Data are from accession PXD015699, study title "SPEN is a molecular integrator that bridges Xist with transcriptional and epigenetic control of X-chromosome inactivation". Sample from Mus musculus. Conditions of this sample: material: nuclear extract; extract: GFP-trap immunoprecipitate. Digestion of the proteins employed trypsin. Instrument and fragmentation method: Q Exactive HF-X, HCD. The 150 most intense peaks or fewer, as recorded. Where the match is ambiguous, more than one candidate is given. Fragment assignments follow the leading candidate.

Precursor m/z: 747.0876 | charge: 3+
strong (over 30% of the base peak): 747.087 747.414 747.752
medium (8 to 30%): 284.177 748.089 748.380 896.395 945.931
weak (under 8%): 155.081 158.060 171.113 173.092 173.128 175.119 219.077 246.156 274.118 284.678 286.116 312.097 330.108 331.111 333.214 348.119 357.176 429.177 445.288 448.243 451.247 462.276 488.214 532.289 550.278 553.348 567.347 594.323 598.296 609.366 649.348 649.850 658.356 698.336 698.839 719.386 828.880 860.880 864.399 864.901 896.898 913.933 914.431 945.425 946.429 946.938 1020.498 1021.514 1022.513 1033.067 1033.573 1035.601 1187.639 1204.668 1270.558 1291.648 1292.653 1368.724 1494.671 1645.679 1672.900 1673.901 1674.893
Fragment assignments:
ion	m/z
y1+	175.119
y4+	567.347
y4++	284.177
b2+	173.092
b11+	1035.601
b18+	1672.900
b21++	1033.067
y11-NH3+	1187.639
y11-NH3++	594.323
b2-H2O+	155.081
parent+++	747.087
y4++ isotope	284.678
b21++ isotope	1033.573
b18+ isotope	1673.901
b18+ 2nd isotope	1674.893
Proposed peptide: TAPARVPALASPAGSLPDHVRR
Reliability: 60%
Neutral mass: 2238.241 Da